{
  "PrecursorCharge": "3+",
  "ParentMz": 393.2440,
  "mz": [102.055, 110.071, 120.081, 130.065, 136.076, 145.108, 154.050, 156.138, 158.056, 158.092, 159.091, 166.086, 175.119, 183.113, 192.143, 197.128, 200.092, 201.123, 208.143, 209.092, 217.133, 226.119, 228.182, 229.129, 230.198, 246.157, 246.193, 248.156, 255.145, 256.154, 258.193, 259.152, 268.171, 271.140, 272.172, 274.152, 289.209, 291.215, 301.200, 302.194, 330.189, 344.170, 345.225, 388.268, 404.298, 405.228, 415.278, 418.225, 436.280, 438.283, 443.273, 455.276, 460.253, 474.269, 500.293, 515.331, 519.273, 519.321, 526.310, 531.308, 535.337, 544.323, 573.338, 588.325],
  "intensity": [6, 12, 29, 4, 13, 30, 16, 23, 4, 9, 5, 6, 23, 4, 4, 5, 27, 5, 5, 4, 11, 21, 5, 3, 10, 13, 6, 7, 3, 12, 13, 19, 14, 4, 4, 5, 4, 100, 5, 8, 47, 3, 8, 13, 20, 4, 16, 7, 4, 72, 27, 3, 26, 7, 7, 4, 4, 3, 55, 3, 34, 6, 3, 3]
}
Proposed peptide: [+144.1021]-NAITVPFK[+144.1021] [0.99]
Modified residues: an iTRAQ 4-plex tag on the N-terminus and an iTRAQ 4-plex tag on K8; Matched intensity: 53%; Bonds covered: 7 of 7; From protein: Transcriptional regulator protein Pur-beta (Purb, O35295); Protein positions: 268-275; Measured neutral mass: 1176.710 Da; Residues whose order the peaks leave open: none
Ions assigned:
291.215 y1
438.283 y2
535.337 y3
268.171 y3 2+
259.152 b1
330.189 b2
443.273 b3
544.323 b4
526.310 b4-H2O
302.194 a2
415.278 a3
183.113 int. TV-H2O
197.128 int. VP
201.123 int. TV
120.081 imm(F)
145.108 whole tag

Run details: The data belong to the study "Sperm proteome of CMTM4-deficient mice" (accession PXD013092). The sample is from Mus musculus. Protease used: trypsin. Acquired on Q Exactive.